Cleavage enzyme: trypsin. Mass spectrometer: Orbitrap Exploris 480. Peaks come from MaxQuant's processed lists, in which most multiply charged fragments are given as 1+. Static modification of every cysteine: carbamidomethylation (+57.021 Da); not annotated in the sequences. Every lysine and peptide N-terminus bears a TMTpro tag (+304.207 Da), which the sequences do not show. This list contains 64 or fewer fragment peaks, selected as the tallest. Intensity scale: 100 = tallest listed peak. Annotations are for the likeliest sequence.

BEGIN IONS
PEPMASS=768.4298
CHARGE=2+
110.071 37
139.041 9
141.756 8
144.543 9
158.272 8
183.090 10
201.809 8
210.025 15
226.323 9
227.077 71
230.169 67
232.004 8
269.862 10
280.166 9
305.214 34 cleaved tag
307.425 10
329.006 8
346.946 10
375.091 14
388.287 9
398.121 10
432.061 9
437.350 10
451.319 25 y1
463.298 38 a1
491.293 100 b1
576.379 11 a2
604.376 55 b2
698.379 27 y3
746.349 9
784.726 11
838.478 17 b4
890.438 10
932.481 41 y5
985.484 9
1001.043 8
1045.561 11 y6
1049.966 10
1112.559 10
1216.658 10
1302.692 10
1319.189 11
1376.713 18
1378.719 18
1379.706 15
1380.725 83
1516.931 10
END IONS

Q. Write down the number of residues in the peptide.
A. The peptide has 7 residues.

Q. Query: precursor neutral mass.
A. The value is 1534.845 Da, the product of (m/z − 1.00728) and 2.

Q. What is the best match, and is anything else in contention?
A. WIYACSK
Reliability: fairly high

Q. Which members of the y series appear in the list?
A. y1, y3, y5 and y6.

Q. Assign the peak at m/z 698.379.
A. The signal at m/z 698.379 is annotated y3: the last 3 residues (CSK), charge 1+.